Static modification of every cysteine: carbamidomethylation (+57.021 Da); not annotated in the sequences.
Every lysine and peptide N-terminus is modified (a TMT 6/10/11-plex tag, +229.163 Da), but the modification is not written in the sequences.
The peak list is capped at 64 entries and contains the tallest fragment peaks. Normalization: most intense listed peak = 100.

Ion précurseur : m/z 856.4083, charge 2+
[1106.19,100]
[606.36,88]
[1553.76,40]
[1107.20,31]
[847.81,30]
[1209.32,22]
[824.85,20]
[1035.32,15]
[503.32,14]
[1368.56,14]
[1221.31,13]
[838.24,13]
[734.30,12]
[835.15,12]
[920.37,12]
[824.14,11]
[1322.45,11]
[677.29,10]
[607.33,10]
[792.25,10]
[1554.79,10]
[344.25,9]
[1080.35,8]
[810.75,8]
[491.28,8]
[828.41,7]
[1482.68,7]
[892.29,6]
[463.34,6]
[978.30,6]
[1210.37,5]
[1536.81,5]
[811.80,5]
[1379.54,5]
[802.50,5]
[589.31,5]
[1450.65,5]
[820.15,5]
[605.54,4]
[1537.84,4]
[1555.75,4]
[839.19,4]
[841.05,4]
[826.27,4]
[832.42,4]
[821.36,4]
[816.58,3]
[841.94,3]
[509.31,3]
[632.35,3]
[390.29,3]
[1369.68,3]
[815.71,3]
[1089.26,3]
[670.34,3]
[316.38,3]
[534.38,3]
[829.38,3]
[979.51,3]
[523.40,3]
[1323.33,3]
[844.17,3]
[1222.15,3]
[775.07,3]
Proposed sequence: NFDAGWCEIGASR
Posterior probability: 99%
Modified residues: only the fixed ones | Calculated monoisotopic mass: 1710.7987 Da | Error: +2.0 ppm | Share of listed intensity explained: 64% | Backbone bonds with an ion: 11 of 12 | From protein: Carboxypeptidase B (CPB1, P15086) | Residues: 253-265 | Neutral mass: 1710.802 Da
Annotation:
- y10, 1106.19
- b3, 606.36
- y10 M+1, 1107.20
- b8, 1209.32
- y9, 1035.32
- y5, 503.32
- y12, 1368.56
- y11, 1221.31
- b5, 734.30
- b6, 920.37
- b9, 1322.45
- b4, 677.29
- b3 M+1, 607.33
- y7, 792.25
- b1, 344.25
- b7, 1080.35
- b2, 491.28
- a6, 892.29
- a2, 463.34
- y8, 978.30
- b8 M+1, 1210.37
- b10, 1379.54
- b3-NH3, 589.31
- b11, 1450.65
- y6, 632.35
- y4, 390.29
- y12 M+1, 1369.68
- b9 M+1, 1323.33
- y11 M+1, 1222.15

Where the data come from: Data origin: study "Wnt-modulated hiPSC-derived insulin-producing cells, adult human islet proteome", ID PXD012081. The sample derives from Homo sapiens. Sample conditions: run type: fraction series; material: hiPSC-derived pancreatic endocrine cells and adult pancreatic islets (mixed in TMT pool); extract: basic pH reversed-phase peptide fraction. Protease for the digest: trypsin. MS/MS on Orbitrap Fusion, fragmentation by CID. Fragment masses are of low resolution, good to about 0.5 m/z.